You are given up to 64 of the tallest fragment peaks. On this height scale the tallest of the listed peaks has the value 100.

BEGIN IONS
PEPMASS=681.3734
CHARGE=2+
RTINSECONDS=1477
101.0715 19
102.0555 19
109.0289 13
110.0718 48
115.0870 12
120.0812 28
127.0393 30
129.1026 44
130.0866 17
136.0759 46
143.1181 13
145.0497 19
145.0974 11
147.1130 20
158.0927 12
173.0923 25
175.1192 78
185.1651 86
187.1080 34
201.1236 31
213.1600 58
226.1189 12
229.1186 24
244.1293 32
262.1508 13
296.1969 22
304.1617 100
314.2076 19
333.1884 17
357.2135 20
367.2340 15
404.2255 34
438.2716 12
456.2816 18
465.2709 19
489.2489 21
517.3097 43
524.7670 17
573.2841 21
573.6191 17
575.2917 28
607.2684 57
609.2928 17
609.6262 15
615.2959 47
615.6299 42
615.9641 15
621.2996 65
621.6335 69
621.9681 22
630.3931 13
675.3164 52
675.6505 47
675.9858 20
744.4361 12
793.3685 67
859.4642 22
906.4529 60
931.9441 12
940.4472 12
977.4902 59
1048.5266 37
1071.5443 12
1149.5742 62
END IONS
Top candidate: VLTAALK[Carboxymethyl]TSDER, fair, 75%
Precursor neutral mass: 1360.732 Da
Fragment matches:
mz,ion
102.0555,E immonium
145.0974,internal-TA-CO
158.0927,y1-NH3
173.0923,internal-TA
175.1192,y1
185.1651,a2
213.1600,b2
226.1189,internal-TAA-H2O
244.1293,internal-TAA
296.1969,b3-H2O
304.1617,y2
314.2076,b3
357.2135,internal-LTAA
367.2340,b4-H2O
438.2716,b5-H2O
456.2816,b5
489.2489,y8^2
524.7670,y9^2
575.2917,y10^2
607.2684,y5
793.3685,y6
906.4529,y7
977.4902,y8
1048.5266,y9
1149.5742,y10

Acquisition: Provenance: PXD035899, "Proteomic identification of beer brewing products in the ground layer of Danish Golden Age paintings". Sample details: material: painting ground layer (canvas). Digestion of the proteins employed trypsin. MS2 spectra: HCD, acquired on Q Exactive HF.